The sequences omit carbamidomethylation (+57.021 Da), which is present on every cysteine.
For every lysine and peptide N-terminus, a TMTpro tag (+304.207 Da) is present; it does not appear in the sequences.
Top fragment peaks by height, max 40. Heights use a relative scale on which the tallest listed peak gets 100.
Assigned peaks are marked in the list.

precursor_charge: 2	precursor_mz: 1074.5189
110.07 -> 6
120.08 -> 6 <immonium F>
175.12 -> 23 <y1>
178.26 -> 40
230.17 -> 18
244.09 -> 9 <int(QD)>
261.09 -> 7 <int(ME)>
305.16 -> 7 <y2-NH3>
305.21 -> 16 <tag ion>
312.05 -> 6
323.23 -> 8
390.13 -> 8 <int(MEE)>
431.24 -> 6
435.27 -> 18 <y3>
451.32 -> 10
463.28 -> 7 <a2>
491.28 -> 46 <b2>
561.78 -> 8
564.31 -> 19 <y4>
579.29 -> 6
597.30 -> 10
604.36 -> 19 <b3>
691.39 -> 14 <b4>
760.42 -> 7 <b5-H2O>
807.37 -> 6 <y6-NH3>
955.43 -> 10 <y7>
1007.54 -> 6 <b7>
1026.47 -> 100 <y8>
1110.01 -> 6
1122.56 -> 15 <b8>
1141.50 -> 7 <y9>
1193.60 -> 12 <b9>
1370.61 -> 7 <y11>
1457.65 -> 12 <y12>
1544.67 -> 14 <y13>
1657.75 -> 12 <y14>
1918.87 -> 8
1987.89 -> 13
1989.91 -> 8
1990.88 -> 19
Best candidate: GEISSTQDAMMEEIFR
Chance of being right: 99%
Other possibilities: nothing close
Molecular formula: C84[13C]7H147N21[15N]2O32S2 | Mass error: +1.5 ppm | Explained intensity: 70% | Organism: Mus musculus | Order taken from the database: G1-E2, T6-Q7, M10-E12, I14-F15

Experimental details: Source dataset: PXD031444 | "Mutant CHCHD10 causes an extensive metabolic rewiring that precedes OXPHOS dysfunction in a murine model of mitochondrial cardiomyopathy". The origin of the sample is Mus musculus. The proteins underwent trypsin digestion. Instrument: Orbitrap Fusion Lumos, HCD.